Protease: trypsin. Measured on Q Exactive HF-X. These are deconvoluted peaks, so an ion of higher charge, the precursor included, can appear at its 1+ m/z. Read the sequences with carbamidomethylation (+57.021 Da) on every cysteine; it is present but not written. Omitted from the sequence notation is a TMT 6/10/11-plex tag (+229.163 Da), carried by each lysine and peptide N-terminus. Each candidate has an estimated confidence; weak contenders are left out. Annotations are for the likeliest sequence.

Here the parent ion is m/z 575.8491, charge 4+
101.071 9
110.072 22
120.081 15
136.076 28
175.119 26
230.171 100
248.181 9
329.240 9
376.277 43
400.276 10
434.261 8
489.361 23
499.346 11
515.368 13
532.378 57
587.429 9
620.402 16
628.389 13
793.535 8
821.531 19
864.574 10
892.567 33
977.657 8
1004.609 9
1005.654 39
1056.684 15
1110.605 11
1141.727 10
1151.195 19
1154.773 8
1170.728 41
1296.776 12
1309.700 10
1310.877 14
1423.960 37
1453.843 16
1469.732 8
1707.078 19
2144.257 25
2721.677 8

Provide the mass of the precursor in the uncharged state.
Neutral mass: 2299.367 Da; formula: (m/z − 1.00728) × 4.

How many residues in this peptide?
13 residues in total.

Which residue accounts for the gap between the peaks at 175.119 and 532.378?
Subtraction gives 357.259, which matches the residue mass of lysine (K) with a TMT 6/10/11-plex tag (357.258).

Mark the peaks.
y(1) +R 175.119
y(2) +K 532.378
y(6) 1004.609
b(1) +K 587.429
b(3) +YA 821.531
b(4) +A 892.567
b(5) +L 1005.654
b(7) +YQ 1296.776
a(3) 793.535
a(4) 864.574
a(5) 977.657
immonium Q 101.071
immonium F 120.081
immonium Y 136.076
whole tag 230.171

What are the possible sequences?
KYAALYQPLFDKR (99%)

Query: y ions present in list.
y1, y2 and y6.